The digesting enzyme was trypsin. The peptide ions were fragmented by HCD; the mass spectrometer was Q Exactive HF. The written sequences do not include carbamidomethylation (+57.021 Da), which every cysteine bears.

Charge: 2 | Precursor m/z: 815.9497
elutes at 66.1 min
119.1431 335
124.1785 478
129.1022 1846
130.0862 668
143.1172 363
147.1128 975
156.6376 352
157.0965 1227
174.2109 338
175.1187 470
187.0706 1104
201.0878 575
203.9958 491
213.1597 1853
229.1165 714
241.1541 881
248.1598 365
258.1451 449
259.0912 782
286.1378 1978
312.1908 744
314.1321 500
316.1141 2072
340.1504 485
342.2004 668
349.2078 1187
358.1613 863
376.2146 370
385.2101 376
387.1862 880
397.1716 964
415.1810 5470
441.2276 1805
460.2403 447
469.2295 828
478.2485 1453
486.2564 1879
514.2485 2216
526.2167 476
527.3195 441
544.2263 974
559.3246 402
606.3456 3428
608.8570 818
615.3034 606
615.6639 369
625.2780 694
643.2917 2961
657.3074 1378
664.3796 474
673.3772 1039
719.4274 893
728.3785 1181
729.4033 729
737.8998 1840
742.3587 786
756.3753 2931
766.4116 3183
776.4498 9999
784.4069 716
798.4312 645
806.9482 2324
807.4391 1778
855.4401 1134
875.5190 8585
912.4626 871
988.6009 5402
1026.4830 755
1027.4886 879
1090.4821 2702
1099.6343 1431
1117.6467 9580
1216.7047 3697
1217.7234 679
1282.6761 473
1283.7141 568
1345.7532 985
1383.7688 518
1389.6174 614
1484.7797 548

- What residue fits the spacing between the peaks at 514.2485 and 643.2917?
  For a gap of 129.0432, the match is glutamate (E), with residue mass 129.0426.

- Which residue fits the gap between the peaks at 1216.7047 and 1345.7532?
  Difference 129.0485, in line with glutamate (E) (residue mass 129.0426).

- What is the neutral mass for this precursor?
  1629.885 Da, obtained as 2 × (m/z − 1.00728).

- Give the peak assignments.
  a2 = 129.1022, y1-NH3 = 130.0862, y1 = 147.1128, b2 = 157.0965, internal GE = 187.0706, internal IV = 213.1597, internal EV = 229.1165, y2 = 248.1598, a3 = 258.1451, internal EE = 259.0912, b3 = 286.1378, internal GEE = 316.1141, internal EEV-H2O = 340.1504, internal VEI = 342.2004, y3 = 349.2078, internal EEV = 358.1613, a4 = 387.1862, b4-H2O = 397.1716, b4 = 415.1810, y4-H2O = 460.2403, y4 = 478.2485, a5 = 486.2564, b5 = 514.2485, y10^2 = 559.3246, y5 = 606.3456, y11^2 = 608.8570, b6-H2O = 625.2780, b6 = 643.2917, y12-H2O^2 = 664.3796, y12^2 = 673.3772, y6 = 719.4274, a7 = 728.3785, y13^2 = 737.8998, b7 = 756.3753, y14^2 = 766.4116, y7 = 776.4498, precursor-H2O^2 = 806.9482, precursor-NH3^2 = 807.4391, b8 = 855.4401, y8 = 875.5190, b9 = 912.4626, y9 = 988.6009, y10-H2O = 1099.6343, y10 = 1117.6467, y11 = 1216.7047, b12 = 1282.6761, y12 = 1345.7532, b14 = 1484.7797

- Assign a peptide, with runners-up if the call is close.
  VGEEVEIVGIKETTK, probability 0.99